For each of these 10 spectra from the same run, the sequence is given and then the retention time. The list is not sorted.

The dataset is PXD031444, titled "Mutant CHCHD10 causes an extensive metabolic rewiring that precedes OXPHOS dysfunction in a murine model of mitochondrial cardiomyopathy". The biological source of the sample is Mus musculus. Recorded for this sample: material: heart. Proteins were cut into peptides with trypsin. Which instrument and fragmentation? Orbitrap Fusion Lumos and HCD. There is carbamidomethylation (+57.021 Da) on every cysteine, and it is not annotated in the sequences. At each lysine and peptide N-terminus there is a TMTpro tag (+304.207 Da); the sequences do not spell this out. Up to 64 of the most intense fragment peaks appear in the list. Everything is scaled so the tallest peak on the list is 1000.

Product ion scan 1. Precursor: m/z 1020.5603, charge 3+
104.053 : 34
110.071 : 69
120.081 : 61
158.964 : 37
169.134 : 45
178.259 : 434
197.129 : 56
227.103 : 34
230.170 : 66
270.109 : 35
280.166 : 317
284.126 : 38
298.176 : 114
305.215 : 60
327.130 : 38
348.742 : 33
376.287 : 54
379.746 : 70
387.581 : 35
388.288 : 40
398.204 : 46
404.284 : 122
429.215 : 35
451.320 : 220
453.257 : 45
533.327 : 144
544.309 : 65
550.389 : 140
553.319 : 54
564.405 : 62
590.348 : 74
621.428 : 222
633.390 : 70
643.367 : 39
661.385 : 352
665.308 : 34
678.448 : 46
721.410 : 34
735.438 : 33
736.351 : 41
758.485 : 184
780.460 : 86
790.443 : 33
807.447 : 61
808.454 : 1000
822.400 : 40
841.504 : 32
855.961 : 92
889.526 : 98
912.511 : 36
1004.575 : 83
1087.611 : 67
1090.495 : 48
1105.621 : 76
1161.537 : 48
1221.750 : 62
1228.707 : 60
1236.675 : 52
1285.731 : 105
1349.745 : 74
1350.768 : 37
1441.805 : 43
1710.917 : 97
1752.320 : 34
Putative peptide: VEGAFPVTMLPGDGVGPELMHAVK (confidence 0.99)
Peak annotations:
104.053: imm M
110.071: imm H
120.081: imm F
169.134: int(PV-CO)
197.129: int(PV)
227.103: int(PE)
270.109: int(PGD)
280.166: int(PVT-H2O)
284.126: int(GPE)
298.176: int(PVT)
305.215: whole tag
327.130: int(PGDG)
376.287: a1
379.746: y4++
404.284: b1
429.215: int(PVTM)
451.320: y1
533.327: b2
550.389: y2
590.348: b3
621.428: y3
633.390: a4
643.367: y9++
661.385: b4
721.410: y11++
758.485: y4
780.460: a5
790.443: b5-H2O
808.454: b5
855.961: y14++
889.526: y5
912.511: y15++
1004.575: b7
1087.611: b8-H2O
1105.621: b8
1228.707: y8
1236.675: b9
1285.731: y9
1349.745: b10
1441.805: y11
1710.917: y14
Eluted at 99.5 min

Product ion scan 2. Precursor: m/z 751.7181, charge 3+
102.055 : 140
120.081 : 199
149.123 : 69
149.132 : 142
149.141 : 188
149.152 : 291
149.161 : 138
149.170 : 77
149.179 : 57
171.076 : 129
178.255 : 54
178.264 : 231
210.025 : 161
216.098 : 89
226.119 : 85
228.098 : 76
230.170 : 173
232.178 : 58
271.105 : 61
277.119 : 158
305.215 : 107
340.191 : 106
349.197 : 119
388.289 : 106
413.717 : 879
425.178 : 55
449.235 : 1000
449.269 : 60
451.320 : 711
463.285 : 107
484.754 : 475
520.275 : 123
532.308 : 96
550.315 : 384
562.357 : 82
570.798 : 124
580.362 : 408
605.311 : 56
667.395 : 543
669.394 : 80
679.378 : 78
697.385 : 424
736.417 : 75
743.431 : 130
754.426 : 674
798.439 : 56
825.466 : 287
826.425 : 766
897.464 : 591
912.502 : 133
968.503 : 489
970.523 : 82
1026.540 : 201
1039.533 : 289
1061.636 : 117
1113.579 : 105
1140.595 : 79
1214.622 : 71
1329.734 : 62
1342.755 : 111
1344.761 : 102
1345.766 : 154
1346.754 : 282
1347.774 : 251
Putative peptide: GTSFEAAATSGGSASSEK (confidence 0.90)
Peak annotations:
102.055: imm E
120.081: imm F
216.098: int(GSA)
277.119: int(FE)
305.215: whole tag
451.320: y1
463.285: b2
532.308: b3-H2O
550.315: b3
562.357: y2-H2O
580.362: y2
667.395: y3
669.394: a4
679.378: b4-H2O
697.385: b4
736.417: y4-H2O
754.426: y4
825.466: y5
826.425: b5
897.464: b6
912.502: y6
968.503: b7
1026.540: y8
1039.533: b8
1113.579: y9
1140.595: b9
1214.622: y10
Eluted at 37.9 min

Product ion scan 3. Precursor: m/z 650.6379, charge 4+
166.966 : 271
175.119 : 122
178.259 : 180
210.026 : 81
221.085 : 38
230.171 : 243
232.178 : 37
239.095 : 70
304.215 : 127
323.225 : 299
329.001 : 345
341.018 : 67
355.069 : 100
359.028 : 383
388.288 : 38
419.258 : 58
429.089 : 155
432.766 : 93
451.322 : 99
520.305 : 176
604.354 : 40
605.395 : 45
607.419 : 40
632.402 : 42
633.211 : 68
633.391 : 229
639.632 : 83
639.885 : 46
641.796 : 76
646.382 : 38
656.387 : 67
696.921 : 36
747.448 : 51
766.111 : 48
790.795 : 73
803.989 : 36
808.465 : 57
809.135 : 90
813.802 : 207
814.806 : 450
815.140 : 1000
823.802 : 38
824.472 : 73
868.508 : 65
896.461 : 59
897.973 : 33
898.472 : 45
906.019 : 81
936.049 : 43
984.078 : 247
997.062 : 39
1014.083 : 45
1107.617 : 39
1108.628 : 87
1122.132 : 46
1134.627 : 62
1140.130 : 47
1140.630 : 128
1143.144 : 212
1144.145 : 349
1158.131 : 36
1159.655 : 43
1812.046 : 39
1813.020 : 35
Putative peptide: NTLPTKETIEQEKR (confidence 0.99)
Peak annotations:
175.119: y1
304.215: y2++
419.258: b1
432.766: y4++
520.305: b2
604.354: y7++
605.395: a3
607.419: y2
632.402: b6++
633.391: b3
646.382: precursor-NH3++++
656.387: y11+++
696.921: b7++
747.448: b8++
803.989: b9++
868.508: b10++
984.078: y11++
997.062: b12++
Eluted at 44.1 min

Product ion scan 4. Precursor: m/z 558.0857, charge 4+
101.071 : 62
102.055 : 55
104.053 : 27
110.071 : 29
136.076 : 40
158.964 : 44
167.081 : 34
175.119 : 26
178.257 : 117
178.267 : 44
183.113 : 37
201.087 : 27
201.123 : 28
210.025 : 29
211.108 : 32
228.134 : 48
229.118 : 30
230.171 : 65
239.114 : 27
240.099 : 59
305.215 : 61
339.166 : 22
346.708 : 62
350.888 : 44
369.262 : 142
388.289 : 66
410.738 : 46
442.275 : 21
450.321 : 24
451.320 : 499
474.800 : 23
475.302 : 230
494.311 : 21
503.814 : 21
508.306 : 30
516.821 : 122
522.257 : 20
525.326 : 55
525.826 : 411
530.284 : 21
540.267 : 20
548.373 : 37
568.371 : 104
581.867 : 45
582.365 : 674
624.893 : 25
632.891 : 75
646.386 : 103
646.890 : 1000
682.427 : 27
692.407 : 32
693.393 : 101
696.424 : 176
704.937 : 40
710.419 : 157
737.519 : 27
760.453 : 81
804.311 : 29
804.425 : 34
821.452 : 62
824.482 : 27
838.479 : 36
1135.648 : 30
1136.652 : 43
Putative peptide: KPDTIEVQQMK (confidence 0.99)
Peak annotations:
101.071: imm Q
102.055: imm E
104.053: imm M
201.123: int(EV-CO)
211.108: int(EV-H2O)
228.134: int(VQ)
229.118: int(EV)
305.215: whole tag
369.262: b1++
451.320: y1
475.302: b3++
516.821: b4-H2O++
525.826: b4++
582.365: y2
646.890: b6++
692.407: y3-H2O
693.393: y3-NH3
696.424: b7++
710.419: y3
737.519: b1
760.453: b8++
821.452: y4-NH3
824.482: b9++
838.479: y4
Eluted at 48.3 min

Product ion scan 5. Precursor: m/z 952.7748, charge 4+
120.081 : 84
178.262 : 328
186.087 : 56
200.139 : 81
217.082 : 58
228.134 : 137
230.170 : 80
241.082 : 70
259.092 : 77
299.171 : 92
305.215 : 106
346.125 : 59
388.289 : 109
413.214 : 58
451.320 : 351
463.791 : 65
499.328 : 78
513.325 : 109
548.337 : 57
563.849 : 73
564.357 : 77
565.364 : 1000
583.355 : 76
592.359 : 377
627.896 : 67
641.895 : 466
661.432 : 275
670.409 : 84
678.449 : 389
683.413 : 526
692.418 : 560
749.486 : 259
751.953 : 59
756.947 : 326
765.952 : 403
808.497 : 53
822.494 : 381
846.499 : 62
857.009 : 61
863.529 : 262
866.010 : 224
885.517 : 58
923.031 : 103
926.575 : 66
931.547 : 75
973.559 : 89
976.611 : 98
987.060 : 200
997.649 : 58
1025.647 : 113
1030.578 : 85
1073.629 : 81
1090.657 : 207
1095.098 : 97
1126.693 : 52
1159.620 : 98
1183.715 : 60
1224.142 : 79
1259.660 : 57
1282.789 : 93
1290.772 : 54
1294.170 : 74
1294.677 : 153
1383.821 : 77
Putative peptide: RTVPPAVTGVTFLSGGQSEEEASINLNAINK (confidence 0.99)
Peak annotations:
120.081: imm F
186.087: int(GQ)
200.139: int(IN-CO)
217.082: int(SE)
228.134: int(IN)
241.082: int(EE-H2O)
259.092: int(EE)
299.171: int(LNA)
305.215: whole tag
346.125: int(SEE)
413.214: int(NLNA)
451.320: y1
463.791: b6++
513.325: b7++
548.337: y2-NH3
563.849: b8++
565.364: y2
583.355: b9-H2O++
592.359: b9++
641.895: b10++
661.432: b3
678.449: y3
683.413: b11-H2O++
692.418: b11++
749.486: y4
756.947: b12-H2O++
765.952: b12++
822.494: b13++
846.499: y5-NH3
857.009: b14-H2O++
863.529: y5
866.010: b14++
885.517: b15-H2O++
923.031: b16++
926.575: b6
976.611: y6
987.060: b17++
997.649: a7
1025.647: b7
1030.578: b18++
1073.629: y7-NH3
1090.657: y7
1095.098: b19++
1126.693: b8
1159.620: b20++
1183.715: b9
1224.142: b21++
1259.660: b22++
1282.789: b10
1290.772: y9
1294.170: b23-H2O++
1294.677: b23-H2O++ isotope
1383.821: b11
Eluted at 83.5 min

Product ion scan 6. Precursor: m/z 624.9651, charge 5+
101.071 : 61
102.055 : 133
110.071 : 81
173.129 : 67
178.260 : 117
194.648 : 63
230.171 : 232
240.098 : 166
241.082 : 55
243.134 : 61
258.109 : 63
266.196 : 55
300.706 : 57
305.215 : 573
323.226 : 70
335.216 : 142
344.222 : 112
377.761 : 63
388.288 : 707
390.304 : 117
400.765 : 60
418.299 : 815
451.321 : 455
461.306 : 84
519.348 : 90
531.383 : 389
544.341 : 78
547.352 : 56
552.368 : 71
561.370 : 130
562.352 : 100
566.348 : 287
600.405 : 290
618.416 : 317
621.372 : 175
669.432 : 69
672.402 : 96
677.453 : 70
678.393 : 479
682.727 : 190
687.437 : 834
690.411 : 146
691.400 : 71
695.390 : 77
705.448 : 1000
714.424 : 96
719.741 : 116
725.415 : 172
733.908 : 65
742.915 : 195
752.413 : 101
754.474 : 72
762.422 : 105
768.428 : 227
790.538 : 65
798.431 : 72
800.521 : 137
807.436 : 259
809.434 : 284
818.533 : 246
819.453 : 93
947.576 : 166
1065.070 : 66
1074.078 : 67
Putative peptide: IISSIEQKEENKGGEDK (confidence 0.99)
Peak annotations:
101.071: imm Q
102.055: imm E
240.098: int(EQ-H2O)
243.134: int(IE)
258.109: int(EQ)
305.215: whole tag
390.304: a1
418.299: b1
451.321: y1
531.383: b2
544.341: int(KE-H2O)
547.352: int(NK)
561.370: int(QK)
562.352: int(KE)
566.348: y2
600.405: b3-H2O
618.416: b3
621.372: y6++
672.402: int(EQK-H2O)
677.453: a4
678.393: y7++
682.727: y10+++
687.437: b4-H2O
690.411: int(EQK)
691.400: int(KEE)
695.390: y3
705.448: b4
725.415: y11+++
733.908: y8-H2O++
742.915: y8++
752.413: y4
754.474: b8++
768.428: y12+++
790.538: a5
798.431: y9-H2O++
800.521: b5-H2O
807.436: y9++
809.434: y5
818.533: b5
819.453: int(EQKE)
947.576: b6
Eluted at 61.3 min

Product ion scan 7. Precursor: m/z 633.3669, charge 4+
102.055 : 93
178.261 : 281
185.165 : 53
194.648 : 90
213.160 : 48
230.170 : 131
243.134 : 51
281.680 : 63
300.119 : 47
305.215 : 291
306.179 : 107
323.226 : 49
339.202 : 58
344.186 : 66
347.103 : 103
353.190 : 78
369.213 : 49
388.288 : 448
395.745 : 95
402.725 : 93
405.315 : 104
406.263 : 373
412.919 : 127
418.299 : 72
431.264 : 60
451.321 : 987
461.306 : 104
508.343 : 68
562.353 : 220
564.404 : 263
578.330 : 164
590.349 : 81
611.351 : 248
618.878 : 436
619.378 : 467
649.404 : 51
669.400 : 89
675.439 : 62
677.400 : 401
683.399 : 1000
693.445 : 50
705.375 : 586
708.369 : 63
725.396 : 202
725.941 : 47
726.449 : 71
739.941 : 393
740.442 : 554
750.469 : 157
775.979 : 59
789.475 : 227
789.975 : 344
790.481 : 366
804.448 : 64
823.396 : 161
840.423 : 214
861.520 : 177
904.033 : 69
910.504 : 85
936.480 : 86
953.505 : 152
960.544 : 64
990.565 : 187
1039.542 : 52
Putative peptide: TPSDVKELVLDNCK (confidence 0.99)
Peak annotations:
102.055: imm E
185.165: int(LV-CO)
213.160: int(LV)
243.134: int(EL)
300.119: int(PSD)
305.215: whole tag
306.179: y2++
406.263: b1
451.321: y1
562.353: a3
590.349: b3
611.351: y2
618.878: b6++
619.378: b6++ isotope
675.439: int(KEL)
683.399: b7++
705.375: b4
708.369: y3-NH3
725.396: y3
739.941: b8++
740.442: b8++ isotope
789.475: b9++
789.975: b9++ isotope
790.481: b9++ 2nd isotope
804.448: b5
823.396: y4-NH3
840.423: y4
936.480: y5-NH3
953.505: y5
960.544: b12++
Eluted at 70.9 min

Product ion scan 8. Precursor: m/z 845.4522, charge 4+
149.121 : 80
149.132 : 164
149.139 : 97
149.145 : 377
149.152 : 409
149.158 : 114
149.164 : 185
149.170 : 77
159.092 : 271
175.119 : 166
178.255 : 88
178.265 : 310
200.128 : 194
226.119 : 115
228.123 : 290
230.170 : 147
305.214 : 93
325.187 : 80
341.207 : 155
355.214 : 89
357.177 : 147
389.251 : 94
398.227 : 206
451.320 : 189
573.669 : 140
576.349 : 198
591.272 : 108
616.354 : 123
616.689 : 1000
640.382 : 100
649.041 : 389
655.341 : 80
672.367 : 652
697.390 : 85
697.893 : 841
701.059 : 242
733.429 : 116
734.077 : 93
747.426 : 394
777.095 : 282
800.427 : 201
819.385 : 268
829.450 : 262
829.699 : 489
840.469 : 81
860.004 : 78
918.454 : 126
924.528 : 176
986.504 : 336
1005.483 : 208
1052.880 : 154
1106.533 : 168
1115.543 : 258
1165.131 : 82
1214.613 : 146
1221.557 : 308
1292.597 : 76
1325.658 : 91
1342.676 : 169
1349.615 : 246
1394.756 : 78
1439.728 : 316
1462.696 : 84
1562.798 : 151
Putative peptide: EKLGDQDVWM[Oxidation]LPQVEWQPGETLR (confidence 0.99)
Peak annotations:
159.092: imm W
175.119: y1
305.214: whole tag
325.187: int(PQV)
357.177: int(QVE)
389.251: y3
576.349: b5++
640.382: b6++
655.341: y6-NH3
672.367: y6
697.893: b7++
747.426: b8++
800.427: y7
829.450: precursor-CH4SO++++
829.699: precursor-CH4SO++++ isotope
840.469: b9++
986.504: y8
1115.543: y9
1214.613: y10
1325.658: y11-NH3
1342.676: y11
1439.728: y12
Eluted at 83.5 min

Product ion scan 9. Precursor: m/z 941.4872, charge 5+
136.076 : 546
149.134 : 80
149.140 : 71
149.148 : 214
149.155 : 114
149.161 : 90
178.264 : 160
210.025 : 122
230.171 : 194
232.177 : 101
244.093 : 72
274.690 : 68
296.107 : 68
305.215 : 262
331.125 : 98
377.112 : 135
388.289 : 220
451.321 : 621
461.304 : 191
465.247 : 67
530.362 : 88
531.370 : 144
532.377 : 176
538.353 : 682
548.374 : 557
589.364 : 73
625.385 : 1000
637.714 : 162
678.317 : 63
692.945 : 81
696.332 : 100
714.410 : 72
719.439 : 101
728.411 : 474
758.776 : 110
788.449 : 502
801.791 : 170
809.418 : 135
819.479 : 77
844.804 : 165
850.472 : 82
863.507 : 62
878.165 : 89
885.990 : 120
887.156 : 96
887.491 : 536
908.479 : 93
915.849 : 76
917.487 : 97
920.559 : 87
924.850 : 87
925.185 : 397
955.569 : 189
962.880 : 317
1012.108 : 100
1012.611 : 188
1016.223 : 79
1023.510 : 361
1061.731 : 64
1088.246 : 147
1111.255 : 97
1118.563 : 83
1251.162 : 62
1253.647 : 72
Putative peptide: CGSSLVDKPFAAKEEQLLCTDCYSNEYSSK (confidence 0.99)
Peak annotations:
136.076: imm Y
244.093: int(NE)
305.215: whole tag
331.125: int(SNE)
377.112: int(CTD)
451.321: y1
465.247: b1
530.362: int(KP)
538.353: y2
625.385: y3
678.317: b4-H2O
696.332: b4
728.411: b8++
758.776: b13+++
788.449: y4
801.791: b14+++
809.418: b5
844.804: b15+++
850.472: b10++
885.990: b11++
887.491: b16+++
908.479: b6
917.487: y5
925.185: b17+++
962.880: b18+++
1016.223: b19+++
1023.510: b7
1088.246: b21+++
1118.563: y7
Eluted at 76.7 min

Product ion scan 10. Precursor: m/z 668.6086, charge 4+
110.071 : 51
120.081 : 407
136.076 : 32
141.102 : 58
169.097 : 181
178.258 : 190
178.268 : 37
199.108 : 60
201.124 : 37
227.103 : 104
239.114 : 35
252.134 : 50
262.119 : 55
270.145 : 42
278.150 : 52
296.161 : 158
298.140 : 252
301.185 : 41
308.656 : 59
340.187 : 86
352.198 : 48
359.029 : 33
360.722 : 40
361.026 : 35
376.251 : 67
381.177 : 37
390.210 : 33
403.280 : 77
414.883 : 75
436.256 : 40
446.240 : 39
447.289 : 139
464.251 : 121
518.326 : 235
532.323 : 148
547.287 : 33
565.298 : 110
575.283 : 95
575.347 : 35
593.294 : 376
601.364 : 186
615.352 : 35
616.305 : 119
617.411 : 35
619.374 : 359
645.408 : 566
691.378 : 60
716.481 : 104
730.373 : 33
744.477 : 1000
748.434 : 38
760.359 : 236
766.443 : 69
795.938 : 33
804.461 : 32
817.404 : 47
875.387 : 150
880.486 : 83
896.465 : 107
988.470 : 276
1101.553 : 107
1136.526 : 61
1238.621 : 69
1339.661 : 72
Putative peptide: AAATFNPELITHILDGSPENTR (confidence 0.99)
Peak annotations:
110.071: imm H
120.081: imm F
308.656: y5++
340.187: int(PEL)
352.198: int(ITH)
376.251: b1
390.210: y3
447.289: b2
518.326: b3
601.364: b4-H2O
616.305: y5
619.374: b4
691.378: int(PELITH)
748.434: b5-H2O
760.359: y7
766.443: b5
875.387: y8
880.486: b6
896.465: y16++
988.470: y9
1101.553: y10
1238.621: y11
1339.661: y12
Eluted at 95.8 min